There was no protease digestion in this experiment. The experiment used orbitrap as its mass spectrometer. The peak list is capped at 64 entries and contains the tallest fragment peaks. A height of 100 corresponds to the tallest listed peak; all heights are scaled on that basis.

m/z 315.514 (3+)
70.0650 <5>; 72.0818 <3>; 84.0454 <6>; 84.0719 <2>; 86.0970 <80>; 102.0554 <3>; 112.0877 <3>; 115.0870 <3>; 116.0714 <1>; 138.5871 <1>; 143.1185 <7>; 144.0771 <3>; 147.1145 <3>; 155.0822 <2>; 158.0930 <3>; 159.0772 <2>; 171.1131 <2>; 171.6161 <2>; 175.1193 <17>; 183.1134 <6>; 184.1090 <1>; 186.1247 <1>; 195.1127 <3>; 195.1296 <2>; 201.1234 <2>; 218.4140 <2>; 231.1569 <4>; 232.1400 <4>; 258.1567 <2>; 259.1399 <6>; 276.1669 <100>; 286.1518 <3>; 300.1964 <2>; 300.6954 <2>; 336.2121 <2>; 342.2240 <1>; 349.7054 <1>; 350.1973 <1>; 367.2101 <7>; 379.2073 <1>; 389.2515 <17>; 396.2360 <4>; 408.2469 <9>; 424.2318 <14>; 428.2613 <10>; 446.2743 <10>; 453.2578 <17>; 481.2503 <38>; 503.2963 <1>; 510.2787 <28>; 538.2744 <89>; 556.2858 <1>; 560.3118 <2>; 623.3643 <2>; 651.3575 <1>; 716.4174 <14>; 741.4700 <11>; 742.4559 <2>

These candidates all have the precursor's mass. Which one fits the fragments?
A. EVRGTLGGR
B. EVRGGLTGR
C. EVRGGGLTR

Option C.

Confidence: confident, 99%
Fragment assignments:
m/z 72.0818: Imm-V
m/z 84.0454: Imm-E-18
m/z 86.0970: Imm-L/I
m/z 102.0554: a1
m/z 112.0877: Imm-R-17
m/z 138.5871: y2^2+
m/z 143.1185: int(GL-28)
m/z 158.0930: y1-17
m/z 171.1131: int(GL)
m/z 175.1193: y1
m/z 184.1090: b3-18^2+
m/z 186.1247: y3-18^2+
m/z 195.1296: y3^2+
m/z 201.1234: a2
m/z 258.1567: y2-18
m/z 259.1399: y2-17
m/z 276.1669: y2
m/z 349.7054: y7-18^2+
m/z 350.1973: y7-17^2+
m/z 367.2101: b3-18
m/z 389.2515: y3
m/z 408.2469: y8^2+
m/z 424.2318: b4-18
m/z 428.2613: y4-18
m/z 446.2743: y4
m/z 481.2503: b5-18
m/z 503.2963: y5
m/z 538.2744: b6-18
m/z 556.2858: b6
m/z 560.3118: y6
m/z 651.3575: b7-18
m/z 716.4174: y7